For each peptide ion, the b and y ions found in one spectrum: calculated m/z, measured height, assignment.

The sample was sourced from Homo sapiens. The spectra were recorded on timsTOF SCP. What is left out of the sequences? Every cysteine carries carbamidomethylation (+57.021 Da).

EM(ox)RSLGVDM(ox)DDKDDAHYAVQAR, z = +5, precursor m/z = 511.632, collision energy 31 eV
#1 374.215 (548) "y3"
#2 422.725 (652) "y7++"
#3 473.283 (375) "y4"
#4 515.757 (756) "y9++"
#5 544.320 (999) "y5"
#6 573.270 (395) "y10++"
#7 633.302 (548) "b5"
#8 690.324 (375) "b6"
#9 694.831 (673) "y12++"
#10 707.383 (250) "y6"
#11 752.345 (270) "y13++"
#12 844.442 (500) "y7"
#13 883.376 (416) "y15++"
#14 915.480 (770) "y8"
#15 1145.533 (506) "y10"

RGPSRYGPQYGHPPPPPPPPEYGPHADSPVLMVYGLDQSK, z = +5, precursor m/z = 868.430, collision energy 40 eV
#1 362.203 (326) "y3"
#2 477.230 (308) "y4"
#3 520.758 (442) "y9++"
#4 590.314 (420) "y5"
#5 610.302 (485) "b11++"
#6 647.336 (351) "y6"
#7 678.831 (999) "b12++"
#8 727.358 (362) "b13++"
#9 775.884 (492) "b14++"
#10 776.390 (319) "y14++"
#11 810.399 (257) "y7"
#12 824.411 (300) "b15++"
#13 872.937 (177) "b16++"
#14 909.468 (177) "y8"
#15 921.463 (405) "b17++"
#16 1040.508 (253) "y9"
#17 1219.597 (228) "b11"

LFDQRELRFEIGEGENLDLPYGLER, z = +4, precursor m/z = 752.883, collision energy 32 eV
#1 367.695 (161) "y6++"
#2 424.237 (295) "y7++"
#3 474.267 (158) "y4"
#4 529.791 (317) "b8++"
#5 595.314 (317) "y10++"
#6 637.330 (221) "y5"
#7 724.388 (289) "b11++"
#8 734.383 (999) "y6"
#9 789.389 (150) "b6"
#10 817.420 (262) "b13++"
#11 845.931 (164) "b14++"
#12 847.467 (177) "y7"
#13 910.452 (254) "b15++"
#14 962.494 (188) "y8"
#15 967.474 (341) "b16++"
#16 1081.529 (246) "b18++"
#17 1138.071 (295) "b19++"

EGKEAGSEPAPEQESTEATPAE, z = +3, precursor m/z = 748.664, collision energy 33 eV
#1 316.150 (999) "y3"
#2 444.209 (617) "b4"
#3 515.246 (108) "b5"
#4 617.278 (695) "y6"
#5 878.879 (539) "b17++"